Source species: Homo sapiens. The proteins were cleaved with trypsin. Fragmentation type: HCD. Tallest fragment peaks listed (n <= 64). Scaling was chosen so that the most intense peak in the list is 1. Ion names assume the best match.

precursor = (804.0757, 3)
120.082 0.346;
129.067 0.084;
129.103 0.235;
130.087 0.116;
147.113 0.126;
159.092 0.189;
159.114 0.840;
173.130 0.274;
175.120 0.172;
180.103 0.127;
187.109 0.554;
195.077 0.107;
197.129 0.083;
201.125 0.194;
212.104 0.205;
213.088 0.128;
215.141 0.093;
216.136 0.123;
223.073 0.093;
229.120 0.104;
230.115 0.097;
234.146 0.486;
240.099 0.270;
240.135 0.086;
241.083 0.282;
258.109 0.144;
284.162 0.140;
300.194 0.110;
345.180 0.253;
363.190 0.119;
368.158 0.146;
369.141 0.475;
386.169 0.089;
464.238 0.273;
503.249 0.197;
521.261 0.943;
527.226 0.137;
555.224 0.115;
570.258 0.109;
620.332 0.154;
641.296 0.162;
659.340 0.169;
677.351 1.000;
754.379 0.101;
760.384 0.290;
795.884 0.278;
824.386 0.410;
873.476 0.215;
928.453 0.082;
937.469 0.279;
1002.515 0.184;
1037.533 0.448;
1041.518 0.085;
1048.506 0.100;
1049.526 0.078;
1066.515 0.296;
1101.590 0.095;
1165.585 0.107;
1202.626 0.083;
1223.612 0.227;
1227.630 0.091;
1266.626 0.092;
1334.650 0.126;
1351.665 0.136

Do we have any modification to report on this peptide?
Yes, as follows: oxidation on M17.

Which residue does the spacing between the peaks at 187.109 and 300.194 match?
The gap amounts to 113.085; the matching residue is leucine or isoleucine (L/I) at residue mass 113.084.

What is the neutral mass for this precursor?
2409.205 Da = 3 × (m/z − 1.00728).

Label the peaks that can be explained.
129.103 [y(1)-H2O+]; 130.087 [y(1)-NH3+]; 147.113 [y(1)+]; 159.114 [a(2)+]; 173.130 [VT-CO internal]; 187.109 [b(2)+]; 197.129 [LT-H2O internal]; 201.125 [VT internal]; 215.141 [LT internal]; 216.136 [y(2)-H2O+]; 229.120 [VE internal]; 234.146 [y(2)+]; 300.194 [b(3)+]; 345.180 [y(3)-H2O+]; 363.190 [y(3)+]; 464.238 [y(4)+]; 503.249 [y(5)-H2O+]; 521.261 [y(5)+]; 620.332 [y(6)+]; 659.340 [y(7)-H2O+]; 677.351 [y(7)+]; 760.384 [y(8)-CH4SO+]; 824.386 [y(8)+]; 873.476 [y(9)-CH4SO+]; 937.469 [y(9)+]; 1002.515 [y(10)-CH4SO+]; 1048.506 [y(10)-H2O+]; 1066.515 [y(10)+]; 1101.590 [y(11)-CH4SO+]; 1165.585 [y(11)+]; 1202.626 [y(12)-CH4SO+]; 1227.630 [b(13)-H2O+]; 1266.626 [y(12)+]

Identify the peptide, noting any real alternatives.
- SVLGSENGVTSLTVELM(+15.99)GVGTESK (near certain, 99%)

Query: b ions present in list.
b2 and b3.